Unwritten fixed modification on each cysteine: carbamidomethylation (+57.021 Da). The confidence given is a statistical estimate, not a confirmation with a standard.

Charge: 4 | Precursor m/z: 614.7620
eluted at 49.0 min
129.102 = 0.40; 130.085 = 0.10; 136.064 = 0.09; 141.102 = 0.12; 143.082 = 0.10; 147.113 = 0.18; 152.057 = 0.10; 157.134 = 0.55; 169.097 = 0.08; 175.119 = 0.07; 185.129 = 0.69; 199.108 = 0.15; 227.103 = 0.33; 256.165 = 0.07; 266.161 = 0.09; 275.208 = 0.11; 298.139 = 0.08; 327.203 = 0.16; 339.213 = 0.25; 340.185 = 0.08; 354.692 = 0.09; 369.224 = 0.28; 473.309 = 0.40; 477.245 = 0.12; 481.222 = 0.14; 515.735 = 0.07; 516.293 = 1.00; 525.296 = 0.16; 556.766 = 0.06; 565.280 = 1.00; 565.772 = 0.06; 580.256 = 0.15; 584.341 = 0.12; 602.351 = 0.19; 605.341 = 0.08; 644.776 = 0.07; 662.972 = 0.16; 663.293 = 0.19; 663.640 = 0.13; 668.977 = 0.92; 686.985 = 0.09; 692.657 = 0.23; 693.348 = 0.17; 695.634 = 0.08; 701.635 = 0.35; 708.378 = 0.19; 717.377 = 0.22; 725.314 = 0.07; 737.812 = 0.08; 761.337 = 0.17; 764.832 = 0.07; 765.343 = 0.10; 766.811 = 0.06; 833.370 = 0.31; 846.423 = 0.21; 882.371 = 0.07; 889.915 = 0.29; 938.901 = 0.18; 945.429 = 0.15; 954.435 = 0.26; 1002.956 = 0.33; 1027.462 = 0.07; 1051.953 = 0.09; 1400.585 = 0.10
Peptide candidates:
  IAAPELHKGDS[Phospho]DS[Phospho]EEDEPTKK - 99%
Modified residues: phosphorylation on S11 and phosphorylation on S13; Molecular formula: C96H156N26O45P2; Precursor error: -0.2 ppm; Share of listed intensity explained: 32%; Bond coverage: 8 of 20; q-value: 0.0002; Observed mass: 2455.019 Da
Identified fragments: {"129.102": "y1-H2O", "130.085": "y1-NH3", "147.113": "y1", "157.134": "a2", "185.129": "b2", "256.165": "b3", "275.208": "y2", "298.139": "int(APE)", "327.203": "int(PTK)", "340.185": "int(PEL)", "473.309": "y4", "477.245": "int(PELH)", "580.256": "y10-H3PO4++", "584.341": "y5-H2O", "602.351": "y5", "605.341": "int(PELHK)", "717.377": "y6", "846.423": "y7", "938.901": "y16-H3PO4++", "1051.953": "y18-H3PO4++"}

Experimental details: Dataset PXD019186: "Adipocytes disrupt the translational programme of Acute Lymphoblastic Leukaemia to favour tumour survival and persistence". The sample under study is from Homo sapiens. The sample: strain: Nalm-6; material: leukaemia cells isolated from co-culture; health: acute lymphoblastic leukaemia; medium: RPMI 1640 with 10% FBS; extract: phosphopeptides (TiO2 enrichment). The enzyme used for digestion was trypsin. Acquisition instrument: Q Exactive.